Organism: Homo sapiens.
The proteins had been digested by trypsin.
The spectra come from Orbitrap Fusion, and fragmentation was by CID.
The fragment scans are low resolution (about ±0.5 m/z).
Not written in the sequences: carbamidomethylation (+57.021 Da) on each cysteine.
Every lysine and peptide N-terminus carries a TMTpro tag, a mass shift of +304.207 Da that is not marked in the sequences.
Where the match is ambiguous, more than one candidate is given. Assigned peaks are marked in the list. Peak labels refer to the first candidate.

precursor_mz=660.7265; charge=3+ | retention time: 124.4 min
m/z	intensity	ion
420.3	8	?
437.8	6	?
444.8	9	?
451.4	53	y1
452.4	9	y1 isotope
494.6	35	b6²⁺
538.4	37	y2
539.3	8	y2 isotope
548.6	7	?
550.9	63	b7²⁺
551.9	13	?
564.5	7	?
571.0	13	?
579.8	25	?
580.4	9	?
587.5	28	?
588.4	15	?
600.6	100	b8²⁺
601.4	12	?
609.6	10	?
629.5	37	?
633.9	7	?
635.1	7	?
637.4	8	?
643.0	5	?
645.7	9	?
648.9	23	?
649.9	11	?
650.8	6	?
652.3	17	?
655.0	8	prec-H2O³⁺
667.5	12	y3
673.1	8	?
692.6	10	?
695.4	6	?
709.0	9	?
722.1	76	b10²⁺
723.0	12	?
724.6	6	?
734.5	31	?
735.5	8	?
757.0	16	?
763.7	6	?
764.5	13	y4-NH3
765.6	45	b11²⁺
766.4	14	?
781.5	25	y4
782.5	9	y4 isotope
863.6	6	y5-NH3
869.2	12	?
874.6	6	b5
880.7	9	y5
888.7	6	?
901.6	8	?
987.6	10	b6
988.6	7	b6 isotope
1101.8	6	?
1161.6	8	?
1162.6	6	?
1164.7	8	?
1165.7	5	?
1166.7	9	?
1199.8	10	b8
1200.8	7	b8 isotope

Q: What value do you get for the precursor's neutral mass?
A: Mass (neutral) 1979.158 Da, computed as (m/z − 1.00728) × 3.

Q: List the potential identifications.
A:
* LNQDVLLVNESK, high

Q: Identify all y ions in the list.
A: y1, y2, y3, y4 and y5.

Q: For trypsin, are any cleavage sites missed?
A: There are none.

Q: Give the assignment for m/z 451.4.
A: It is y1 at m/z 451.4: the last residue (K), charge 1+.